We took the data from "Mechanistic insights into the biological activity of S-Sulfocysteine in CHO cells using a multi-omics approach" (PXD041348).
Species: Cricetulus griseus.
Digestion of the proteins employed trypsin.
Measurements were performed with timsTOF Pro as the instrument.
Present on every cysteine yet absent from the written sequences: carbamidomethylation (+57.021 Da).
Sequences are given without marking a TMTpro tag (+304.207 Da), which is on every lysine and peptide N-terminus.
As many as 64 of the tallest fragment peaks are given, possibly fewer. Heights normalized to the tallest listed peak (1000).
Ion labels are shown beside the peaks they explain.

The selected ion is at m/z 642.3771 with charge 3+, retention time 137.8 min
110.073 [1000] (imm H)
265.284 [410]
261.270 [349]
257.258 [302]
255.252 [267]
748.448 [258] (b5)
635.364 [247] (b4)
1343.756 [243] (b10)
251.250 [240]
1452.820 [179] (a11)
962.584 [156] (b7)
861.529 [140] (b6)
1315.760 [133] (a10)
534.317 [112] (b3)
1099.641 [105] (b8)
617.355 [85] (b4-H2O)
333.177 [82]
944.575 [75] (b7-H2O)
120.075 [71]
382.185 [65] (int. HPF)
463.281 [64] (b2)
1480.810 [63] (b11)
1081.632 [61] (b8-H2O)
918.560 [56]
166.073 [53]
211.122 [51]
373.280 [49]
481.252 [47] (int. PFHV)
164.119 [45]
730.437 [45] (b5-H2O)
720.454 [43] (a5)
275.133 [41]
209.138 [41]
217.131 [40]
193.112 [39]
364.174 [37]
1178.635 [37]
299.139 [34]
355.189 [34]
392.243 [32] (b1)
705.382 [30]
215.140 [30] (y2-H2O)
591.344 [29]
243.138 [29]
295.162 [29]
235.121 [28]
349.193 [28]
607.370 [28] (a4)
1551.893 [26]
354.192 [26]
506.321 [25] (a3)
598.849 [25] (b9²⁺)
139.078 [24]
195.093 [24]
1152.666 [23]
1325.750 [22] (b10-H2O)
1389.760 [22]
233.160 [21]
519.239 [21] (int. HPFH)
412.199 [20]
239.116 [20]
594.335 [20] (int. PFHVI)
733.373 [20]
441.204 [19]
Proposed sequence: SAATLITHPFHVITL (99%)
Modified residues: only the fixed ones
Elemental formula: C84[13C]7H146N20[15N]2O23
Precursor error: -0.6 ppm
Explained intensity: 55%
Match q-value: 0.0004
Cleavage: one end was not made by the enzyme